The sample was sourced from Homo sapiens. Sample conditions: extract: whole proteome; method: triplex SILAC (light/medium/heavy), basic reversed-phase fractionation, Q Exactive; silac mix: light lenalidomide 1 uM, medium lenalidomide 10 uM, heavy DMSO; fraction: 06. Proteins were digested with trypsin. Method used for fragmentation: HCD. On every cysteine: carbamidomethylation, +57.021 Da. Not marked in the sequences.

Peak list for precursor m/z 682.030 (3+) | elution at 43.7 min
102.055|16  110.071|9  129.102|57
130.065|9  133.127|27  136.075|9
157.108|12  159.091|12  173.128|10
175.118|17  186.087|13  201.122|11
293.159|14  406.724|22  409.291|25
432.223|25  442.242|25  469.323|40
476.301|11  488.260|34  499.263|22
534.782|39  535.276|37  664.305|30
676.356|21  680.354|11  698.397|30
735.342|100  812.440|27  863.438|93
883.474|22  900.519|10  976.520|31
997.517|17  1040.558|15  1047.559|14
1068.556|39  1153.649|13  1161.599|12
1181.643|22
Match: RPYAPINANAIKAECSIR
Estimated probability: 99%
Modified residues: only the fixed ones | Elemental formula: C88H146N28O26S | Backbone bonds with an ion: 11 of 17 | Protein: Metastasis-associated protein MTA2 (MTA2, O94776) | Position in protein: 481-498 | Protein's organism: Homo sapiens | Precursor neutral mass: 2043.068 Da
Peak assignments:
175.118	y1
664.305	y5
735.342	y6
863.438	y7
432.223	y7++
976.520	y8
1047.559	y9
1161.599	y10
488.260	b4
293.159	b5++
698.397	b6
812.440	b7
406.724	b7++
883.474	b8
442.242	b8++
997.517	b9
499.263	b9++
1068.556	b10
534.782	b10++
1181.643	b11
157.108	y1-H2O
1040.558	a10
1153.649	a11
676.356	precursor-NH3+++
173.128	int(SI-CO)
186.087	int(NA)
201.122	int(SI)
102.055	imm(E)
136.075	imm(Y)